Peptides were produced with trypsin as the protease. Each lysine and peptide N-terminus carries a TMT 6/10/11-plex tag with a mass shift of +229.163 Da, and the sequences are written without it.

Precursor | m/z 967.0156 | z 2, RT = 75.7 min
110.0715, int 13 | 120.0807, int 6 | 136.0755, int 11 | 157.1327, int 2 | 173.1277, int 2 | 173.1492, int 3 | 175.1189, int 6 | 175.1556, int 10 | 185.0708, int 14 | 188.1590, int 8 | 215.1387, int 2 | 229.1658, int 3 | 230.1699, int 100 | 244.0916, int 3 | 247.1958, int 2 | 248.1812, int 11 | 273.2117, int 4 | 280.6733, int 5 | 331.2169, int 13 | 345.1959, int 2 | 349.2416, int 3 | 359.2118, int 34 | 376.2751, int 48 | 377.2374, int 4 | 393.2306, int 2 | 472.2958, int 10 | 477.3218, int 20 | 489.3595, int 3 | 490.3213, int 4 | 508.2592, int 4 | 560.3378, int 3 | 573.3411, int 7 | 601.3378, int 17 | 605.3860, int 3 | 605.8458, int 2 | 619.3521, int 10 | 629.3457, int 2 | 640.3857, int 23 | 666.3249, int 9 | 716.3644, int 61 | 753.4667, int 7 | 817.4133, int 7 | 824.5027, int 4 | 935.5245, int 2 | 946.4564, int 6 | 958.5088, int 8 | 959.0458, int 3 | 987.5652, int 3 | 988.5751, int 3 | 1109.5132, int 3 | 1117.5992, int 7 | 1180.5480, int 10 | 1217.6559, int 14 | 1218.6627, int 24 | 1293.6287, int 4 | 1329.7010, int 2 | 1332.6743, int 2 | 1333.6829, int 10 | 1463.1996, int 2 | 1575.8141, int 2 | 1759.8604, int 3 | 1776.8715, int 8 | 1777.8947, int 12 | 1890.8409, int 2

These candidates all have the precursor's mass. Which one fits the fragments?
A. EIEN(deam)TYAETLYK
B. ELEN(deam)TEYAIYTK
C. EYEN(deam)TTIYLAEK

B, ELEN(deam)TEYAIYTK. The b and y ions that match come to 10 for A, 17 for B and 2 for C.

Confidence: 99%
Identified fragments:
136.0755,Imm-Y
230.1699,intact tag
331.2169,a1
359.2118,b1
376.2751,y1
472.2958,b2
477.3218,y2
573.3411,a3
601.3378,b3
640.3857,y3
716.3644,b4
753.4667,y4
817.4133,b5
824.5027,y5
946.4564,b6
958.5088,prec-NH3++
987.5652,y6
988.5751,y6 isotope
1109.5132,b7
1180.5480,b8
1217.6559,y8
1293.6287,b9
1332.6743,y9